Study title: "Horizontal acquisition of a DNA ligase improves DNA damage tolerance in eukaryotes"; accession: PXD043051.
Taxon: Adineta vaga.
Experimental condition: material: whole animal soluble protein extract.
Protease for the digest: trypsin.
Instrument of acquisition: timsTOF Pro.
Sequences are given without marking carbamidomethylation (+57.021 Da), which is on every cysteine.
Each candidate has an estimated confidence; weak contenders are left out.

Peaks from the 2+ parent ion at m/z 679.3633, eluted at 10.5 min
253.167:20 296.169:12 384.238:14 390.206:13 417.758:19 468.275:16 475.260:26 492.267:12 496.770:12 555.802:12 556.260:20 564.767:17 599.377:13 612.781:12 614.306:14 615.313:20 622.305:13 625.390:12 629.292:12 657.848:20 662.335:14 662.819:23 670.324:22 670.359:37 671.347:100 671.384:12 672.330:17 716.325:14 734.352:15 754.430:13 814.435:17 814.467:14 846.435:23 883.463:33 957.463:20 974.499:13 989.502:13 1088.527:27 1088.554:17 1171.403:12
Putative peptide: LRNQLEEAQTR [0.99]
Modified residues: none; Formula: C55H96N20O20; Calculated mass: 1356.7110 Da; Error: +0.8 ppm; Matched intensity: 35%; Backbone bonds with an ion: 6 of 10; Precursor neutral mass: 1356.712 Da
Matched peaks: 253.167 b2-NH3; 384.238 b3; 475.260 y4; 614.306 y10-NH3 2+; 625.390 b5; 670.359 parent-H2O 2+; 716.325 y6-NH3; 754.430 b6; 846.435 y7; 883.463 b7; 957.463 y8-NH3; 974.499 y8; 1088.527 y9